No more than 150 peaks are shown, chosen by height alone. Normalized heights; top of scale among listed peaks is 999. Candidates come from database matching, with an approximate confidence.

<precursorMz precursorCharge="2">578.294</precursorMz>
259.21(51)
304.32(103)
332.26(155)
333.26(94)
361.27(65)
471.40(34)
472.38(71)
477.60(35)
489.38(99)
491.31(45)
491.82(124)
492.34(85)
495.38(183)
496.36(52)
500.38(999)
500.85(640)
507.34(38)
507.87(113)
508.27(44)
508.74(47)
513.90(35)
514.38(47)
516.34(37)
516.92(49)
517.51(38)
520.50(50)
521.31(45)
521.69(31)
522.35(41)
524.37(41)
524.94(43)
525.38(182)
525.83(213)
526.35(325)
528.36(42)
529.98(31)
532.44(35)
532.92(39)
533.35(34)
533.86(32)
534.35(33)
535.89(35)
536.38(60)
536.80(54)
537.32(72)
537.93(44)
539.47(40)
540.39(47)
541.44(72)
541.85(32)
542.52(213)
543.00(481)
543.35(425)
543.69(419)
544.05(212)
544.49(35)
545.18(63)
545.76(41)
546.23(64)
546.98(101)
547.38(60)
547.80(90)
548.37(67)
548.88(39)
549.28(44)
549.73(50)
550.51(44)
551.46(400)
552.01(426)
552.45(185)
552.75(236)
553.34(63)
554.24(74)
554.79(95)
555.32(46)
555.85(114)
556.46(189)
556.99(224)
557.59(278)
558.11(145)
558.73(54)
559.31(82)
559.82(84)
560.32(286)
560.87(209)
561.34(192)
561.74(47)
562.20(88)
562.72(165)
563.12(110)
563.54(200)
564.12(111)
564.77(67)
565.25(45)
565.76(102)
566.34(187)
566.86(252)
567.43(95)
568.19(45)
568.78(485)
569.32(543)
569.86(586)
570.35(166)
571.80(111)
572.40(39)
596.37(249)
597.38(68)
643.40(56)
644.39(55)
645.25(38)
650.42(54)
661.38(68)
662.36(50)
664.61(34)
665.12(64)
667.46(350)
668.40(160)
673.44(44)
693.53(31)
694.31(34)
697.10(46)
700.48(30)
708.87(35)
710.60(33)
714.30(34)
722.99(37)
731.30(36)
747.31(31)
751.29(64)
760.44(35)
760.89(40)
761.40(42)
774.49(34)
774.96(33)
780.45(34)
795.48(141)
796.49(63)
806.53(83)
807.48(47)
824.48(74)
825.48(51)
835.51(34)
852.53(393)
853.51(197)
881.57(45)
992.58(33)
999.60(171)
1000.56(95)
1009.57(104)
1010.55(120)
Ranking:
#1 GVFGQATYGQK | very high
Modified residues: none | Chemical formula: C52H78N14O16 | Calculated monoisotopic mass: 1154.5720 Da | Share of listed intensity explained: 27% | Measured neutral mass: 1154.573 Da | Order not shown by the fragments: G1-V2
Peak annotations:
y9++ 500.38
p-H2O++ 569.32
y8 852.53
y6 667.46
b6 560.32
y5 596.37
y8 isotope 853.51
y4 495.38
y9 999.60
y6 isotope 668.40
y3 332.26
y7 795.48
b10 1009.57
b3 304.32
b5 489.38
y9 isotope 1000.56
b8-H2O 806.53
b8 824.48
b7 661.38
y5 isotope 597.38
b4 361.27
b7-H2O 643.40
y4 isotope 496.36
b9 881.57

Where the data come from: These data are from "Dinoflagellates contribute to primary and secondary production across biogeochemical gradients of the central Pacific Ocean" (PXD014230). Recorded for this sample: organism: marine plankton community; material: particulate biomass on filter; setting: 300 m depth; station: 5. The digesting enzyme was trypsin. Instrument = Orbitrap Fusion. Expect fragment mass errors of up to 0.5 m/z.